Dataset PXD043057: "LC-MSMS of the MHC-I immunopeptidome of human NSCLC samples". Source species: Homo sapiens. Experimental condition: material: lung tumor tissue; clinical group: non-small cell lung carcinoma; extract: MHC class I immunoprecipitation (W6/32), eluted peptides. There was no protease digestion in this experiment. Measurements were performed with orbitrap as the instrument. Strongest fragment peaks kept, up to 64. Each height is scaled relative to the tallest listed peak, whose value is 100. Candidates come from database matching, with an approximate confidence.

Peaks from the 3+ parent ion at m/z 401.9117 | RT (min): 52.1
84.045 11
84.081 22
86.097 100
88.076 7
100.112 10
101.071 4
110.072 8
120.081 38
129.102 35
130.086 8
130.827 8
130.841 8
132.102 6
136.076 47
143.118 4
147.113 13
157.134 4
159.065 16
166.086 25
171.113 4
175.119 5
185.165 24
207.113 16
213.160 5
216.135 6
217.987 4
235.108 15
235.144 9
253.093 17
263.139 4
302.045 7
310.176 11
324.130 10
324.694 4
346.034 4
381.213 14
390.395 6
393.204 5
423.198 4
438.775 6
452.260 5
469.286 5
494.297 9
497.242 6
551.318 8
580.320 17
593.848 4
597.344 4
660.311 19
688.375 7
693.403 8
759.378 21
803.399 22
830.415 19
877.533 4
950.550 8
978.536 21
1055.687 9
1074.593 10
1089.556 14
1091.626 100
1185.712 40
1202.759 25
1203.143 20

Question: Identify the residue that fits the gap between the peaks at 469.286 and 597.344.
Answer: The step is 128.058; glutamine (Q) has residue mass 128.059 and matches it.

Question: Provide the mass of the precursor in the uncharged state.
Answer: 1202.713 Da. Working: subtract the proton mass 1.00728 from the m/z, then multiply by 3.

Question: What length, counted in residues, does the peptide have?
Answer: A total of 10 residues.

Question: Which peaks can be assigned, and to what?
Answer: 86.10 -> imm. L/I, 136.08 -> imm. Y, 129.10 -> y1-H2O, 84.08 -> imm. K-NH3, 580.32 -> b5-NH3, 381.21 -> y3, 147.11 -> y1, 310.18 -> y2, 84.05 -> imm. Q-NH3, 494.30 -> y4, 693.40 -> b6-NH3, 130.09 -> y1-NH3, 438.78 -> b8-H2O 2+, 452.26 -> b4-NH3, 469.29 -> b4, 597.34 -> b5, 877.53 -> b8-NH3, 101.07 -> a1

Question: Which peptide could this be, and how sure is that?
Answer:
1. QLRAQILAYK, 99%

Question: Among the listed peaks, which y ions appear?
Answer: y1, y2, y3 and y4.

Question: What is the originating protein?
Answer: SWI/SNF-related matrix-associated actin-dependent regulator of chromatin subfamily A member 2 (SMARCA2, P51531), residues 181 to 190.

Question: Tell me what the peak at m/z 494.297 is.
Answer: The peak at m/z 494.297 belongs to y4, i.e. the last 4 residues (LAYK), charge 1+.

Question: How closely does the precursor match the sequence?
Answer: Calculated m/z: 401.9118; error: -0.2 ppm.